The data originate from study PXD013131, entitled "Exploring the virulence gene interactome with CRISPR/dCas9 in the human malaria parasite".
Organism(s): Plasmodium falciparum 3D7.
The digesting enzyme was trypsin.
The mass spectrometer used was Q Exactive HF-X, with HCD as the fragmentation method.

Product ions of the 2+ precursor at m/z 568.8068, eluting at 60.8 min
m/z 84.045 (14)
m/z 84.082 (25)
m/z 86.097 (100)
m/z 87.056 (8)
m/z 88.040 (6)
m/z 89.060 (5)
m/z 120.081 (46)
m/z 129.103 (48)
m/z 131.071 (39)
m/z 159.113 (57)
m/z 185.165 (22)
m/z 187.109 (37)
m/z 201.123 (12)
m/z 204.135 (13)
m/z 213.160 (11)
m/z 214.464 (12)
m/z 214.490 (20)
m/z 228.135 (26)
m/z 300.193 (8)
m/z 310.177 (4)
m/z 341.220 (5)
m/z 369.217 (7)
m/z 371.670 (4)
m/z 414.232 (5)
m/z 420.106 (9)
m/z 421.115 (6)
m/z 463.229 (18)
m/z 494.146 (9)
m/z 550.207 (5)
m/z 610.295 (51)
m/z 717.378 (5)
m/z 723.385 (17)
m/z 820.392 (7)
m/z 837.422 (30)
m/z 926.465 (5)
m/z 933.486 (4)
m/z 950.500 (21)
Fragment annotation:
immonium L/I	86.097
immonium N	87.056
immonium F	120.081
a2	159.113
int(VL-CO)	185.165
b2	187.109
int(VL)	213.160
int(LN)	228.135
b3	300.193
int(LNI)	341.220
b4	414.232
y4	463.229
y5	610.295
y6	723.385
y7-NH3	820.392
y7	837.422
y8-NH3	933.486
y8	950.500
Candidate sequences:
1. SVLNIFSNSR	99%
Modified residues: none
Molecular formula: C49H81N15O16
Calculated monoisotopic mass: 1135.5986 Da
Precursor error: +0.4 ppm
Intensity explained: 66%
Protein match: Pre-mRNA-splicing factor SYF1, putative (PF3D7_1235900, A0A144A2S8)
Organism: Plasmodium falciparum